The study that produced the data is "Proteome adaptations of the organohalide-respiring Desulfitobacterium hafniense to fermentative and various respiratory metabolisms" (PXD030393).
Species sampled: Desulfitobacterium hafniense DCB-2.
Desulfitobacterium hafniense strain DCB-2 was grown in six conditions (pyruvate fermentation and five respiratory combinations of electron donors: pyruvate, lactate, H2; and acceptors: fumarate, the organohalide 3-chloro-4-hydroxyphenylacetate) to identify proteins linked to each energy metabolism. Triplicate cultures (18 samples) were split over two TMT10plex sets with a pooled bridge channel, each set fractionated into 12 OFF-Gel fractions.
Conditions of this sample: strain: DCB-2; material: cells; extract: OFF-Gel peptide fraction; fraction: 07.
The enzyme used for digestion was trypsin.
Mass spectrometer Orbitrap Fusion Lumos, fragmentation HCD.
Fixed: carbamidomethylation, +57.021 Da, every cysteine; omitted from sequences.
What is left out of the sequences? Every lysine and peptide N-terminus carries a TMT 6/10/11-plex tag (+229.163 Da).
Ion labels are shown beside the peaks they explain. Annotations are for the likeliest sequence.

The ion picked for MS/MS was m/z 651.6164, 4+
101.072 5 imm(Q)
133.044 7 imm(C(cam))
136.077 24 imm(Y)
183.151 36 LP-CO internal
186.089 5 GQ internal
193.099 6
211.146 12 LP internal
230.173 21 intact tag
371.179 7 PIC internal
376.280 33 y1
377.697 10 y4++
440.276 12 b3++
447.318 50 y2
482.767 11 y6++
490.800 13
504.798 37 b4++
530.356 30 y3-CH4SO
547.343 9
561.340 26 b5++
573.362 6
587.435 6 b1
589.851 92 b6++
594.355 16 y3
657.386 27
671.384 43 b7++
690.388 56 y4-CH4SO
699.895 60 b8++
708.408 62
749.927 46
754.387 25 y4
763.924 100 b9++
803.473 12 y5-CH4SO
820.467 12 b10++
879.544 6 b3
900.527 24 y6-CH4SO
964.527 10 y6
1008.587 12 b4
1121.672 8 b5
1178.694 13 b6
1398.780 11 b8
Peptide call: KYEELGYGQLPICM[Oxidation]AK, probability 99%
Mods: oxidation on M14
Formula: C109[13C]12H194N23[15N]3O32S2
Matched intensity: 83%
Backbone bonds with an ion: 13 of 15
Source protein: Formate--tetrahydrofolate ligase 1 (fhs1, Q251P8)
Location: 473-488
Precursor neutral mass: 2602.436 Da
Residues the ladder does not order: Y2-E3, P11-I12